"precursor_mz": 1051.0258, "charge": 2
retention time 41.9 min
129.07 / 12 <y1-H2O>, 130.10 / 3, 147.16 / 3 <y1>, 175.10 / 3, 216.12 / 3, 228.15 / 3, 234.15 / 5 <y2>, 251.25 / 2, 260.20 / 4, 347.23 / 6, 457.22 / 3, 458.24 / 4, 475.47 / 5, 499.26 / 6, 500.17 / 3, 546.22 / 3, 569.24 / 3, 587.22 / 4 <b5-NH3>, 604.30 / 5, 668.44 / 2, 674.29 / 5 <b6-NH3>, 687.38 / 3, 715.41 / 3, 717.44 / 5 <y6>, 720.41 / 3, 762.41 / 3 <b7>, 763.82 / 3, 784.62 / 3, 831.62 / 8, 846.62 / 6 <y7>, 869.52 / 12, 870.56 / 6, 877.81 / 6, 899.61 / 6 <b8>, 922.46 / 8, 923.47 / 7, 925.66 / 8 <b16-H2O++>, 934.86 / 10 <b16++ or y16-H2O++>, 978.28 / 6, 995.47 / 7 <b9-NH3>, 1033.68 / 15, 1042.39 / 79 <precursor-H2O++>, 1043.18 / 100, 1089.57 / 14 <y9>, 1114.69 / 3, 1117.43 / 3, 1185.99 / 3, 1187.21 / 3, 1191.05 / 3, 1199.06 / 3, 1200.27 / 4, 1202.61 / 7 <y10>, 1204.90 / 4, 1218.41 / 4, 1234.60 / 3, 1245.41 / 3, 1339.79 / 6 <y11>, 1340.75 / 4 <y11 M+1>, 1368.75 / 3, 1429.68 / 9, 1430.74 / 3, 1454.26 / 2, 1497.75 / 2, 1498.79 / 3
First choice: QSMKESAHLGWELEQLSK
Match probability: 99%
Modified residues: none
Calculated mass: 2100.0310 Da
Precursor mass error: +2.9 ppm
Backbone bonds with an ion: 7 of 17
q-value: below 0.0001
Protein match: Protein Daple (Ccdc88c, Q6VGS5)
Measured neutral mass: 2100.037 Da
Residues whose order the peaks leave open: Q1-A7, G10-W11, L13-L16

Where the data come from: Taxonomy: Mus musculus. Sample details: strain: TX1072 female embryonic stem cell line or derived clone; material: embryonic stem cell nuclear extract; extract: anti-FLAG immunoprecipitation, on-bead digest. The enzyme used for digestion was trypsin. How were the spectra acquired? On Orbitrap Fusion, using HCD. Expect fragment mass errors of up to 0.5 m/z.